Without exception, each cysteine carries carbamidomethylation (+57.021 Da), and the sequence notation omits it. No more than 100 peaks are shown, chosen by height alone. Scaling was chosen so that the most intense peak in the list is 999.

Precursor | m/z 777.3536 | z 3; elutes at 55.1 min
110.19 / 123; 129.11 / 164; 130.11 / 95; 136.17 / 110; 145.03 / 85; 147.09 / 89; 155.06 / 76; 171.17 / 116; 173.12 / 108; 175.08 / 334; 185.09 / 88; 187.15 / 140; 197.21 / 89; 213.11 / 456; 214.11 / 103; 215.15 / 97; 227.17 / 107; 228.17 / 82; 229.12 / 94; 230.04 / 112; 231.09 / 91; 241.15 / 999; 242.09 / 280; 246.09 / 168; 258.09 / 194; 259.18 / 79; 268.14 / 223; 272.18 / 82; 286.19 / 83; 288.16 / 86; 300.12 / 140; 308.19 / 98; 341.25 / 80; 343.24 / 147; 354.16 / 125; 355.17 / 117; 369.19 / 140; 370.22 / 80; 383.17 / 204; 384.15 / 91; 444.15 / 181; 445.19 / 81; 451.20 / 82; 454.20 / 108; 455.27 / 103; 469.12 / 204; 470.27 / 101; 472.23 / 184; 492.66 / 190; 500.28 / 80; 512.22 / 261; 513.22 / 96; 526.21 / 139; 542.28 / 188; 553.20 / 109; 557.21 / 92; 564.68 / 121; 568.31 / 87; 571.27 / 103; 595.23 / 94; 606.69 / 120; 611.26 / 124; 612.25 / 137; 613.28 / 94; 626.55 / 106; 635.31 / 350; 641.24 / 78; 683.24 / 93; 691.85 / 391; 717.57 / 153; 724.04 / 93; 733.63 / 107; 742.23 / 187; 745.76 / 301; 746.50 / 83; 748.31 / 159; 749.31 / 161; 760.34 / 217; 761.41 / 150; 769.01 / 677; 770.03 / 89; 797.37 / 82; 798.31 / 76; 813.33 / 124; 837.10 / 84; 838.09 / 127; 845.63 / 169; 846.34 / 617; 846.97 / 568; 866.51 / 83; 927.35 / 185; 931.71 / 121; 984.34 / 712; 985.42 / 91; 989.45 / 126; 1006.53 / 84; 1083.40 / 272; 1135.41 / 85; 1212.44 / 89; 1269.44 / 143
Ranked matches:
* [Delta:H(2)C(2)]-VDLDGNPCGELEEQHVEHAR (high)
Theoretical neutral mass: 2329.0393 Da
Precursor mass error: -0.2 ppm
Residues the ladder does not order: V1-D2, G9-E10, L11-Q14
Assignments:
- y1+, 175.08
- y2+, 246.09
- y3+, 383.17
- y4+, 512.22
- y5+, 611.26
- y6+, 748.31
- y12++, 717.57
- y13++, 797.37
- y14++, 846.34
- b2+, 241.15
- b3+, 354.16
- b4+, 469.12
- b5+, 526.21
- b10+, 1083.40
- b10++, 542.28
- y2-NH3+, 229.12
- b4-H2O+, 451.20
- a2+, 213.11
- a6+, 612.25
- y4+ M+1, 513.22

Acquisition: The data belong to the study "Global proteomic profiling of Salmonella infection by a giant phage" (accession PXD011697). The origin of the sample is Salmonella phage SPN3US. The study asks whether mass spectrometry can characterise the proteome of the giant Salmonella phage SPN3US during liquid infection of Salmonella Typhimurium. Cultures were infected with phage or mock-infected with buffer and sampled at several time points after infection. Whole-cell proteins were separated by SDS-PAGE and each lane was cut into slices for LC-MS/MS. Sample conditions: material: cells; medium: M9CA medium with glucose. Peptides were produced with trypsin as the protease. Instrument: Orbitrap Fusion Lumos. Low-resolution MS/MS; allow 0.5 m/z on fragment masses.